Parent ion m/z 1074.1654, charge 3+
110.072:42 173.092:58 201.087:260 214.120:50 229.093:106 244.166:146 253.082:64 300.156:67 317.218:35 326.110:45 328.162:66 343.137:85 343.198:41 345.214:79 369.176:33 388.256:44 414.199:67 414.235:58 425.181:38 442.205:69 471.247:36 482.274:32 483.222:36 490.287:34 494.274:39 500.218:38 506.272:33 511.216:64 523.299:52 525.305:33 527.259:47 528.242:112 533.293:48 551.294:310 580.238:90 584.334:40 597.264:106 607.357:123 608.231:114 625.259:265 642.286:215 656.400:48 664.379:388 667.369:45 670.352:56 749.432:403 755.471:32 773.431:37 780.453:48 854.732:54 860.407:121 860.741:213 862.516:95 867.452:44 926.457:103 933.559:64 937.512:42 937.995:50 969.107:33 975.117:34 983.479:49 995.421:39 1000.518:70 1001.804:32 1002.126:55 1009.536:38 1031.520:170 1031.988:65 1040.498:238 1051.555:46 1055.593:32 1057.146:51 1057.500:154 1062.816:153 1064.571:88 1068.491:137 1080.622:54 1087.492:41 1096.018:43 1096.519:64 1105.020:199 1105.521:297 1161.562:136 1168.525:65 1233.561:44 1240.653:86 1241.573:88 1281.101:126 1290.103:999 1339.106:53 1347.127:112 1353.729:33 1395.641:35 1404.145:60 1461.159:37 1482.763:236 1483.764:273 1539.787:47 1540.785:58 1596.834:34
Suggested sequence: AEVNNNPC(+57.02)LENNGGC(+57.02)SHLC(+57.02)FALPGLHTPK
Assignment confidence: very high, 99%
Not ruled out: n/a
Monoisotopic mass: 3219.4648 Da
Mass error: +3.0 ppm
Explained intensity: 55%
Backbone bonds with an ion: 20 of 28
Protein's organism: Homo sapiens
Measured neutral mass: 3219.474 Da
Residues whose order the peaks leave open: A1-E2, G13-H17, P23-L25, P28-K29
Explained peaks:
244.166: y2
345.214: y3
482.274: y4
749.432: y7
862.516: y8
933.559: y9
1080.622: y10
1240.653: y11
1353.729: y12
926.457: y17²⁺
983.479: y18²⁺
1040.498: y19²⁺
1105.020: y20²⁺
1161.562: y21²⁺
1241.573: y22²⁺
1290.103: y23²⁺
1347.127: y24²⁺
1404.145: y25²⁺
1461.159: y26²⁺
201.087: b2
300.156: b3
414.199: b4
528.242: b5
642.286: b6
1031.988: y19-NH3²⁺
1096.018: y20-H2O²⁺
1281.101: y23-H2O²⁺
1395.641: y25-NH3²⁺
511.216: b5-NH3
625.259: b6-NH3
995.421: b9-NH3
173.092: a2
1068.491: precursor-NH3³⁺
214.120: int(VN)
229.093: int(NN)
328.162: int(VNN)
343.137: int(NNN)
442.205: int(VNNN)
500.218: int(PC(+57.02)LE)
506.272: int(PGLHT)
110.072: immonium H
1096.519: y20-H2O²⁺ M+1
1105.521: y20²⁺ M+1

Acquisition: Sample organism: Homo sapiens. Recorded for this sample: clinical group: histologically normal; time: adult; material: kidney; extract: basic reversed-phase peptide fractionation; method: basic reversed-phase fractionation, LTQ Orbitrap Velos; fraction: 13. Which fragmentation method? HCD.